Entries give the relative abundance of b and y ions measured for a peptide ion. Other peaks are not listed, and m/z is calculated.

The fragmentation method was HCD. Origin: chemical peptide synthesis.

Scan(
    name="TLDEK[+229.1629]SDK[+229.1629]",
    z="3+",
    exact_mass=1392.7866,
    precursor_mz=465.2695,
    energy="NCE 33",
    Mz=[215.139,330.166,376.276,468.300,491.303,532.821,578.335,590.335,646.877],
    i=[900,300,1100,1300,500,2000,1400,10000,400],
    label=["b2","b3","y1","y4++","y2","y5++","y3","y6++","y7++"]
)

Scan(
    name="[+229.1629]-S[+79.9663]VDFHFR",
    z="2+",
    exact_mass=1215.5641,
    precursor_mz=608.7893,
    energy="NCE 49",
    Mz=[175.119,322.187,397.169,459.246,606.315,611.264,721.342,820.410],
    i=[10000,3201,900,1200,5098,800,500,200],
    label=["y1","y2","b1","y3","y4","b3","y5","y6"]
)

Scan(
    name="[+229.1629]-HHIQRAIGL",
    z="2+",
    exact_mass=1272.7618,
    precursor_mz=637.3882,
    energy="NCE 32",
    Mz=[367.229,451.270,486.788,504.288,529.346,543.330,571.841,617.372,657.404,745.431,770.488,907.547],
    i=[9502,3201,3899,3101,3899,8301,3501,2400,2400,800,3899,10000],
    label=["b1","b5++","b6++","b2","y5","b7++","b8++","b3","y6","b4","y7","y8"]
)

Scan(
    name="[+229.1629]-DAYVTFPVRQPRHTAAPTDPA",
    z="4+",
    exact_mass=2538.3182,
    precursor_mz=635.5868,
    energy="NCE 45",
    Mz=[187.108,302.135,345.197,416.234,579.298,633.346,639.856,657.025,678.366,680.704,703.885,746.738,752.411,779.414,785.080,926.482],
    i=[10000,300,1500,1300,2400,200,300,300,1200,100,100,100,200,1000,200,400],
    label=["y2","y3","b1","b2","b3","b14+++","b9++","b15+++","b4","b16+++","b10++","b18+++","b11++","b5","b19+++","b6"]
)